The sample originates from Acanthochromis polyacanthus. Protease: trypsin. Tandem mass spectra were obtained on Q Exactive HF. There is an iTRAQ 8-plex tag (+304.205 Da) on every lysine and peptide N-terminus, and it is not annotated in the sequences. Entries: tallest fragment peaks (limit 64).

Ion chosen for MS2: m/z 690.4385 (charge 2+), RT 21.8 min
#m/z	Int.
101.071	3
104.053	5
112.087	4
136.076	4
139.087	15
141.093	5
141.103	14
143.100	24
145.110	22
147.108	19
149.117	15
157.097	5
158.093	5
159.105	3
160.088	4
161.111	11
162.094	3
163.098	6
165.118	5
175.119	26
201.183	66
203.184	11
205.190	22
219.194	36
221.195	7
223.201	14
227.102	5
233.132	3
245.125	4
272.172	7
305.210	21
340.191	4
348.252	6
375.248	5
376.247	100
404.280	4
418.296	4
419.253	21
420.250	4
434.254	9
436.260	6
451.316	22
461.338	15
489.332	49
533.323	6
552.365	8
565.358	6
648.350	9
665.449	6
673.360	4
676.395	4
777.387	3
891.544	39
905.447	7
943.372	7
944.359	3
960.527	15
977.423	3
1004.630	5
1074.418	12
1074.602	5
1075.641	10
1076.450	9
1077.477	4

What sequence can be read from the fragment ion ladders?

Precursor m/z 690.4385 at 2+ works out to 1378.862 Da neutral mass.

y ladder, read from the C-terminal end, beginning with water plus a proton (19.018):
y1 451.316: +432.298 = K(+304.21)
y2 552.365: +101.049 = T
y3 665.449: +113.084 = L/I
y5 891.544: +226.095 = possibly E + P
y6 1004.630: +113.086 = L/I
Step from the final y ion to the whole peptide (MH+): 375.24 = A with the terminal +304.21

We read the b series from the N-terminus, starting from a proton (1.007):
b1 376.247: +375.240 = A with the terminal +304.21
b2 489.332: +113.085 = L/I

Reading, N- to C-terminus: AL{226.095}LTK (unresolved stretches are given as masses). Leu and Ile weigh the same, so both are written L.

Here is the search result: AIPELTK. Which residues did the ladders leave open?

226.095 Da is PE, whose residues add up to 226.095.
Total: 1378.865 Da calculated, 1378.862 Da from the precursor.

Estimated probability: 0.99
Peak annotations:
b1 376.247
b2 489.332
y5 891.544
y1 451.316
whole tag 305.210
a2 461.338
y2 552.365
a1 348.252
y3 665.449
y6 1004.630